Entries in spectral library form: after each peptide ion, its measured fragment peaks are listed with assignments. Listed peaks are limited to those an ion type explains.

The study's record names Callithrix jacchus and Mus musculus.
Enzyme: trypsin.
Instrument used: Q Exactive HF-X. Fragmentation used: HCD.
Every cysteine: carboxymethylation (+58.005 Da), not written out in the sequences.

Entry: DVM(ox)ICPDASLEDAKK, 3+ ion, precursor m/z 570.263
(129.102, 886) "y(1)-H2O"
(130.086, 220) "y(1)-NH3"
(147.113, 386) "y(1)"
(187.107, 1000) "a(2)"
(215.103, 196) "b(2)"
(362.137, 230) "b(3)"
(422.140, 165) "internal M(ox)IC"
(537.278, 201) "y(10)^2"
(590.316, 209) "y(5)"
(703.406, 120) "y(6)"
(790.431, 146) "y(7)"
(861.470, 135) "y(8)"
(1073.544, 281) "y(10)"
Est. probability: 99%

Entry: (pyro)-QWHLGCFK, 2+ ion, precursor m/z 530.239
(84.045, 146) "a(1)"
(84.081, 255) "immonium K-NH3"
(86.097, 1000) "immonium L/I"
(101.071, 81) "immonium Q"
(110.071, 435) "immonium H"
(120.081, 490) "immonium F"
(129.102, 333) "y(1)-H2O"
(130.086, 183) "y(1)-NH3"
(143.118, 81) "internal LG-CO"
(147.113, 275) "y(1)"
(159.092, 76) "immonium W"
(171.113, 56) "internal LG"
(223.157, 33) "internal HL-CO"
(251.149, 50) "internal HL"
(270.122, 58) "a(2)"
(294.181, 88) "y(2)"
(381.684, 75) "y(6)^2"
(407.182, 96) "a(3)"
(435.176, 268) "b(3)"
(512.216, 192) "y(4)"
(548.265, 37) "b(4)"
(605.283, 59) "b(5)"
(625.302, 121) "y(5)"
Est. probability: 99%

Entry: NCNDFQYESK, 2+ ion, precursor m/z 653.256
(101.071, 269) "immonium Q"
(102.055, 219) "immonium E"
(120.081, 577) "immonium F"
(129.102, 615) "y(1)-H2O"
(130.086, 498) "y(1)-NH3"
(136.076, 841) "immonium Y"
(147.113, 636) "y(1)"
(216.134, 273) "y(2)-H2O"
(234.144, 968) "y(2)"
(248.069, 1000) "a(2)"
(259.037, 218) "b(2)-NH3"
(276.064, 623) "b(2)"
(276.132, 133) "internal FQ"
(345.177, 346) "y(3)-H2O"
(363.187, 206) "y(3)"
(377.144, 142) "internal NDF"
(505.132, 110) "b(4)"
(526.250, 764) "y(4)"
(637.284, 195) "y(5)-NH3"
(801.373, 470) "y(6)"
(1030.440, 436) "y(8)"
Est. probability: 99%

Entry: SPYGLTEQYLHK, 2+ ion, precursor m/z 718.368
(101.071, 108) "immonium Q"
(110.071, 439) "immonium H"
(129.102, 389) "y(1)-H2O"
(130.086, 92) "y(1)-NH3"
(136.075, 1000) "immonium Y"
(147.112, 162) "y(1)"
(157.097, 591) "a(2)"
(185.092, 575) "b(2)"
(221.093, 72) "internal YG"
(233.127, 183) "internal PY-CO"
(261.123, 71) "internal PY"
(266.160, 156) "y(2)-H2O"
(284.171, 323) "y(2)"
(318.144, 76) "internal PYG"
(330.144, 197) "b(3)-H2O"
(348.154, 136) "b(3)"
(397.255, 88) "y(3)"
(405.174, 183) "b(4)"
(490.267, 138) "a(5)"
(518.259, 106) "b(5)"
(560.319, 106) "y(4)"
(674.840, 87) "y(11)^2"
(817.424, 134) "y(6)"
(918.462, 364) "y(7)"
(1031.550, 129) "y(8)"
(1088.569, 458) "y(9)"
(1251.632, 191) "y(10)"
Est. probability: 99%